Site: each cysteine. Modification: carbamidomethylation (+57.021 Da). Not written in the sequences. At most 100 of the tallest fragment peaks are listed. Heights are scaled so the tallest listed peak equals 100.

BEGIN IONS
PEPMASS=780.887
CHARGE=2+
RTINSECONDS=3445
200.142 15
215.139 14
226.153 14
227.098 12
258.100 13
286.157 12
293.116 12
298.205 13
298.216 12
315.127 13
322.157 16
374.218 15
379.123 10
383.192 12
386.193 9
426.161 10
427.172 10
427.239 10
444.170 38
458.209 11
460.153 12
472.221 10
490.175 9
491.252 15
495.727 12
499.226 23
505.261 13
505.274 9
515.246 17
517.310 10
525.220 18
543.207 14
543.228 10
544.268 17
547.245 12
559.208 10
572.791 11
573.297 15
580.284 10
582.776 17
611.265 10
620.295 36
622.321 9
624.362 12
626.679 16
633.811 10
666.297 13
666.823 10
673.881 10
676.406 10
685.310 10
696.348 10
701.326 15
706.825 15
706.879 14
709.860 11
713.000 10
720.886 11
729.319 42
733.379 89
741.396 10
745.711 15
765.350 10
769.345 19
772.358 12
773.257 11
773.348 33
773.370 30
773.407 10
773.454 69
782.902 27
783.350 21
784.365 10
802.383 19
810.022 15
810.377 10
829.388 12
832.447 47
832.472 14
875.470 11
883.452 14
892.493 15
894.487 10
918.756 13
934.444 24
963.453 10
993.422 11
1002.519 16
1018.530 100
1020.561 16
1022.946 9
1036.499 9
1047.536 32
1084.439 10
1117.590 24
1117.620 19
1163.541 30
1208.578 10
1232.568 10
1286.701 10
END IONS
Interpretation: AGEDAVWVLDSGSVR (confidence 0.90)
Stretches of unproven order: A1-A5, S11-R15
Assignments: 426.161 -> b5-H2O | 444.170 -> b5 | 505.274 -> y5 | 525.220 -> b6-H2O | 620.295 -> y6 | 701.326 -> a7 | 729.319 -> b7 | 733.379 -> y7 | 772.358 -> parent-NH3^2 | 810.377 -> b8-H2O | 832.447 -> y8 | 1018.530 -> y9 | 1117.590 -> y10

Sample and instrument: organism=Homo sapiens. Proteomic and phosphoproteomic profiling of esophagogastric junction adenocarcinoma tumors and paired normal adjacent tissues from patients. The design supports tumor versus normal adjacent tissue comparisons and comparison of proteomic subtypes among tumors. The sample: material: esophagogastric junction tissue. The sample was digested using trypsin. MS/MS acquired on autoflex.